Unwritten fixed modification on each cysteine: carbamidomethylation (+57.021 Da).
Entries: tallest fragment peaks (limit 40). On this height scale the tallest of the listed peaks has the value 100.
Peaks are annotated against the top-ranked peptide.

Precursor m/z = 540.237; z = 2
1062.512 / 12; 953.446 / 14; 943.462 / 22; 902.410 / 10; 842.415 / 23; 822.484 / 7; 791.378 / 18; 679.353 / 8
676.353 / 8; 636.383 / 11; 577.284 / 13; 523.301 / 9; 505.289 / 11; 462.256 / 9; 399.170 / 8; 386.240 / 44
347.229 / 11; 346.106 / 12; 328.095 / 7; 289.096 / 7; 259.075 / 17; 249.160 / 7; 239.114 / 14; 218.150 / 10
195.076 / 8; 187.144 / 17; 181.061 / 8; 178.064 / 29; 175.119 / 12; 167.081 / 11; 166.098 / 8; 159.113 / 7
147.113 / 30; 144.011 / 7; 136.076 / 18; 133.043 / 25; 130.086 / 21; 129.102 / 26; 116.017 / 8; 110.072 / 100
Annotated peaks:
| m/z | ion |
|---|---|
| 129.102 | y1-H2O |
| 130.086 | y1-NH3 |
| 133.043 | a1 |
| 147.113 | y1 |
| 289.096 | b2 |
| 347.229 | y3 |
| 462.256 | y4 |
| 577.284 | y5 |
| 676.353 | y6 |
| 791.378 | y7 |
| 902.410 | y8-NH3 |
Best hit: CQDVDDSLK (99%)
PTMs: only the fixed ones
Elemental formula: C42H70N12O19S
Monoisotopic mass: 1078.4601 Da
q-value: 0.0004
Order not fixed by the main ion series: C1-Q2, S7-L8

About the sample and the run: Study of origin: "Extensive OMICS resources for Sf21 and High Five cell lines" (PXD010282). Organisms in this study: Spodoptera frugiperda and Trichoplusia ni. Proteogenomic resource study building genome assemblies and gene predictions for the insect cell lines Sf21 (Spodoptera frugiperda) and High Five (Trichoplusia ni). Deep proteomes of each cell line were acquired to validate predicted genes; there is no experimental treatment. Recorded for this sample: strain: Sf21; material: cells; extract: tryptic peptides, high pH reversed-phase prefractionated; method: MaxQuant Andromeda peak list, HCD FTMS. Digested with trypsin. These are deconvoluted peaks, so an ion of higher charge, the precursor included, can appear at its 1+ m/z.